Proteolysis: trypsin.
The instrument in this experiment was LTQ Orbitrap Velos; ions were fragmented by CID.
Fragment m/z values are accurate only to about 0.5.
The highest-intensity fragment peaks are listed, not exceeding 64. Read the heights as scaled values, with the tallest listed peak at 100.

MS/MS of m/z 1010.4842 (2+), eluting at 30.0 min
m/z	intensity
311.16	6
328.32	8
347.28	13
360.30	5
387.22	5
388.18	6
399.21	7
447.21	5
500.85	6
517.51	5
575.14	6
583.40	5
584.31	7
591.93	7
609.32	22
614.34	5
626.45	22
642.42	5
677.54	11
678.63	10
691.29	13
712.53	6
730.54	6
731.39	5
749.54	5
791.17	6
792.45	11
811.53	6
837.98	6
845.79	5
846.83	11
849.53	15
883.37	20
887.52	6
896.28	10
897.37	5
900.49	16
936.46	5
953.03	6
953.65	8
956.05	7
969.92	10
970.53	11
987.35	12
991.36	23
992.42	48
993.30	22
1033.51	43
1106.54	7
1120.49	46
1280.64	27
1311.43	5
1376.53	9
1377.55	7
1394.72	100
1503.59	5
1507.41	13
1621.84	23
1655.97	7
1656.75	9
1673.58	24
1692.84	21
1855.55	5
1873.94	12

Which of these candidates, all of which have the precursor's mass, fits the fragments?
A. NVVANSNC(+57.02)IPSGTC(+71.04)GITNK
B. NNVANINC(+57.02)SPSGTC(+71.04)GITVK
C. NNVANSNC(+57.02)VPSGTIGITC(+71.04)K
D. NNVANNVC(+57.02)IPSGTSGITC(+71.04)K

Choice B (NNVANINC(+57.02)SPSGTC(+71.04)GITVK). Matching b and y ions: 2 for A, 25 for B, 11 for C and 11 for D.

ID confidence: probable
Marked peaks: 311.16: b3-17, 328.32: b3, 347.28: y3, 399.21: b4, 609.32: b6-17, 626.45: b6, 691.29: y6, 712.53: a7, 792.45: y7, 811.53: y15^2, 846.83: y16^2, 849.53: y8, 883.37: b8-17, 887.52: y17-18^2, 896.28: y17^2, 900.49: b8, 936.46: y9, 953.65: y18^2, 970.53: b9-17, 987.35: b9, 1033.51: y10, 1120.49: y11, 1280.64: y12, 1311.43: b13-18, 1376.53: y13-18, 1377.55: y13-18 iso1, 1394.72: y13, 1503.59: b14, 1621.84: y15, 1656.75: b16-17, 1673.58: b16, 1692.84: y16, 1873.94: b18